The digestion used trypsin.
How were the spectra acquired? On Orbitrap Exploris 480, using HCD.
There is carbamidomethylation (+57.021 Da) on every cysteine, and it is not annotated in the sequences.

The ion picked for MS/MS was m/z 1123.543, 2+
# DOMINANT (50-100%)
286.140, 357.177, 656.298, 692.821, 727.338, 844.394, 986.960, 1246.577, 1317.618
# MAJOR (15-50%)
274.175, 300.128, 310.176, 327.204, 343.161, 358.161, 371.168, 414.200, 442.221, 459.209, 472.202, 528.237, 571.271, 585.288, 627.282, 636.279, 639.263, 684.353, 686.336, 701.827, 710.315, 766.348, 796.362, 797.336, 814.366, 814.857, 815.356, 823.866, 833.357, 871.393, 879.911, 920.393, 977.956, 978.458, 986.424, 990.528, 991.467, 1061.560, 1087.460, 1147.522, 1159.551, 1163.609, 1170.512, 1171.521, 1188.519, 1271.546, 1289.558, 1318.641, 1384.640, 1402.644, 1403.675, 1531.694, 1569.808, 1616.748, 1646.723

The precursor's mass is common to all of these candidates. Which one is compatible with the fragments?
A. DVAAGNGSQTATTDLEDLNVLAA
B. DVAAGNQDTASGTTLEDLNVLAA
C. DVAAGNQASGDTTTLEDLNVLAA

DVAAGNQASGDTTTLEDLNVLAA, choice C.

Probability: 99%
Ions assigned:
  274.175 y3
  286.140 b3
  300.128 internal GNQ
  327.204 internal LNV
  343.161 internal DLN
  357.177 b4
  358.161 internal LED
  371.168 internal AGNQ
  414.200 b5
  459.209 internal TLED
  472.202 internal EDLN
  528.237 b6
  639.263 b7-NH3
  656.298 b7
  710.315 b8-NH3
  727.338 b8
  796.362 b9-H2O
  797.336 b9-NH3
  814.366 b9
  871.393 b10
  986.424 b11
  1087.460 b12
  1170.512 b13-H2O
  1171.521 b13-H2O M+1
  1188.519 b13
  1271.546 b14-H2O
  1289.558 b14
  1384.640 b15-H2O
  1402.644 b15
  1531.694 b16
  1646.723 b17